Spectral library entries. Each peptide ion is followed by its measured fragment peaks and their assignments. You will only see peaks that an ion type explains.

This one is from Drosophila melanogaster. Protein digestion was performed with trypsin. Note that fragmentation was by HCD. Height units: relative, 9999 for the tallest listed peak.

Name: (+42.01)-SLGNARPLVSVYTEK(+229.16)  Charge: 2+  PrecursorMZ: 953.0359
136.076   1086 <immonium Y>
225.124   1711 <b2-H2O>
230.170   9999 <intact tag>
243.109   948 <GNA internal>
243.134   1044 <b2>
285.156   1048 <LGN internal>
300.156   1613 <b3>
310.212   1092 <PLV internal>
376.276   4210 <y1>
414.198   987 <b4>
485.236   1673 <b5>
505.320   1683 <y2>
606.367   2654 <y3>
613.344   1452 <a6>
641.337   2650 <b6>
769.430   1883 <y4>
955.532   2136 <y6>
1054.597   830 <y7>
1055.604   943 <y7 isotope>
1264.736   1836 <y9>
Confidence in the match: 0.99

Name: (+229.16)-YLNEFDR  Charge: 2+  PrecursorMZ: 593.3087
102.055   880 <immonium E>
112.087   1186 <immonium R-NH3>
120.081   5307 <immonium F>
136.076   2326 <immonium Y>
158.092   2116 <y1-NH3>
175.119   9999 <y1>
216.098   455 <NE-CO internal>
226.083   547 <NE-H2O internal>
228.135   1632 <LN internal>
230.170   7680 <intact tag>
235.108   806 <FD-CO internal>
244.093   1538 <NE internal>
263.103   608 <FD internal>
273.119   1809 <y2-NH3>
290.146   524 <y2>
357.177   836 <LNE internal>
365.238   2058 <a1>
393.233   3791 <b1>
420.188   921 <y3-NH3>
437.214   1572 <y3>
478.322   658 <a2>
506.318   2486 <b2>
620.361   2776 <b3>
663.274   492 <y5-NH3>
680.302   494 <y5>
721.409   1203 <a4>
749.404   1380 <b4>
793.383   606 <y6>
Confidence in the match: 0.99

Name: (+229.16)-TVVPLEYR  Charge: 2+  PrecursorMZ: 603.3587
112.087   1200 <immonium R-NH3>
136.076   4551 <immonium Y>
158.093   2855 <y1-NH3>
175.119   6093 <y1>
183.149   1925 <PL-CO internal>
211.144   2355 <PL internal>
230.170   4628 <intact tag>
303.223   1006 <a1>
321.156   1624 <y2-NH3>
331.218   3113 <b1>
338.183   8456 <y2>
340.187   2666 <PLE internal>
402.293   1622 <a2>
412.277   457 <b2-H2O>
430.287   6090 <b2>
450.199   471 <y3-NH3>
467.225   490 <y3>
501.361   1350 <a3>
503.251   624 <PLEY internal>
529.356   9999 <b3>
594.355   444 <prec-H2O++>
626.409   353 <b4>
660.336   2229 <y5-NH3>
677.363   3279 <y5>
711.500   989 <a5>
739.495   1942 <b5>
776.432   1191 <y6>
868.537   1544 <b6>
875.499   1459 <y7>
Confidence in the match: 0.99